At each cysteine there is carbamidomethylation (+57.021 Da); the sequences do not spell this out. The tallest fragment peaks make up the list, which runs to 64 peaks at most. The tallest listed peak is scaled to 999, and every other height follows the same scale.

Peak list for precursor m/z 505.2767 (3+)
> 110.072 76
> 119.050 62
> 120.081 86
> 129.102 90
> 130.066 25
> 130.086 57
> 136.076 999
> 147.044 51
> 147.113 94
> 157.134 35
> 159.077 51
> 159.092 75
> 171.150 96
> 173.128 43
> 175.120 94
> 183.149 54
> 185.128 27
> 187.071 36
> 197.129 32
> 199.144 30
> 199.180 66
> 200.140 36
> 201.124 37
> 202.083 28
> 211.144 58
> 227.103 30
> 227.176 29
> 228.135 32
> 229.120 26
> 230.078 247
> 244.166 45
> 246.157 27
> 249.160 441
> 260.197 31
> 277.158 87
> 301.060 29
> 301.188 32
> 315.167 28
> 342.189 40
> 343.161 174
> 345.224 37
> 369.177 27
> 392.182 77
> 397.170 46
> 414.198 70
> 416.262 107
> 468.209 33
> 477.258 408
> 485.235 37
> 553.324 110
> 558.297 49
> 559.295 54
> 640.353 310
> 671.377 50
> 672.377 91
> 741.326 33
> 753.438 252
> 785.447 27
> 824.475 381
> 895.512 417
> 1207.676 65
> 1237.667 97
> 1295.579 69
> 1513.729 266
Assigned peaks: 110.072 H immonium, 136.076 Y immonium, 157.134 internal LA-CO, 173.128 internal LS-CO, 175.120 y1, 185.128 internal LA, 200.140 internal NL-CO, 201.124 internal LS, 202.083 internal DN-CO, 228.135 internal NL, 229.120 internal ID, 230.078 internal DN, 246.157 y2, 249.160 a2, 277.158 b2, 343.161 internal IDN, 345.224 y3, 392.182 b3, 414.198 internal DNLA, 416.262 y4, 553.324 y5, 640.353 y6, 753.438 y7, 824.475 y8, 895.512 y9, 1237.667 y12
Rank 1: YIDNLAALSHAVAR (prob. 0.99)
Chemical formula: C67H108N20O20; Monoisotopic mass: 1512.8049 Da; Explained intensity: 63%; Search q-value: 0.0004; From protein: nitric oxide dioxygenase (SMACR_05696, A0A8S8ZP45); Protein positions: 68-81; Organism: Sordaria macrospora; Order not fixed by the main ion series: Y1-I2, N4-L5

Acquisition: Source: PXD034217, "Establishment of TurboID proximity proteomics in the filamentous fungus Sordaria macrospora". Sampled organism(s): Sordaria macrospora. Sample conditions: material: mycelium; medium: Sordaria Westergaard's medium with 50 nM biotin and 40 mg/L arginine; time: 4 days growth; treatment: biotin boost 10 µM, 30 min; extract: biotin affinity purification (Strep-Tactin). The proteins were cleaved with trypsin. Instrument | Q Exactive HF. Charge deconvolution was applied to those fragments whose charge was readable.